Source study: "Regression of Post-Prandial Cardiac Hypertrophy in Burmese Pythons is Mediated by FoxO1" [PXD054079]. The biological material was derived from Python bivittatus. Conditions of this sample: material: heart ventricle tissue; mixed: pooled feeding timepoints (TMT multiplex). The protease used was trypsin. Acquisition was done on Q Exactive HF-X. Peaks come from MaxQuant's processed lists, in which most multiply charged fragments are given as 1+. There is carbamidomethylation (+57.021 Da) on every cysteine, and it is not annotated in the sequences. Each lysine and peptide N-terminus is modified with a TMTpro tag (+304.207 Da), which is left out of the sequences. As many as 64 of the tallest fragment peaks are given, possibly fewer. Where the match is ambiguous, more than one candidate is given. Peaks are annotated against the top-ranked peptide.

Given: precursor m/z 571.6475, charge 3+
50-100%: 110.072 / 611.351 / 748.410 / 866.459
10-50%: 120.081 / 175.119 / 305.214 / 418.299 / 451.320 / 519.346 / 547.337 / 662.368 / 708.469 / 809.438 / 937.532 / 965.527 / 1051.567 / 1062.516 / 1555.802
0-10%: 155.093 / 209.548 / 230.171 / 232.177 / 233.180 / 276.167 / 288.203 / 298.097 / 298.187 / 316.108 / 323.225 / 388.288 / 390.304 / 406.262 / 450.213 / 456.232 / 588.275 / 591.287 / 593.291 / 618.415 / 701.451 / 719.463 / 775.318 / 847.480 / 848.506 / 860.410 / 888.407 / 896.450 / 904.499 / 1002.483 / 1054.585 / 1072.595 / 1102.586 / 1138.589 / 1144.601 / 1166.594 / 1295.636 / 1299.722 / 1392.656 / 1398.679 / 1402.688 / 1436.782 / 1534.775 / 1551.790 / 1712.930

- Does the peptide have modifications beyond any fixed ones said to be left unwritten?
  No, there is none to report.

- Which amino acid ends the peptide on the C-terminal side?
  That is lysine (K).

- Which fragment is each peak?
  110.07 → immonium H
120.08 → immonium F
298.10 → internal-HC
305.21 → intact tag
390.30 → a1
418.30 → b1
451.32 → y1
519.35 → a2
547.34 → b2
611.35 → y2
662.37 → b3
748.41 → y3
809.44 → b4
847.48 → y4
866.46 → b5
904.50 → y5
937.53 → a6
965.53 → b6
1051.57 → y6
1102.59 → b7
1166.59 → y7
1295.64 → y8
1712.93 → precursor

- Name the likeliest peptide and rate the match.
  IEDFGVHCK (secure, 99%)

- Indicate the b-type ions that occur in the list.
  b1, b2, b3, b4, b5, b6 and b7.

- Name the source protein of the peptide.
  COP9 signalosome complex subunit 5 (COPS5, A0A9F2QX98), residues 214 to 222.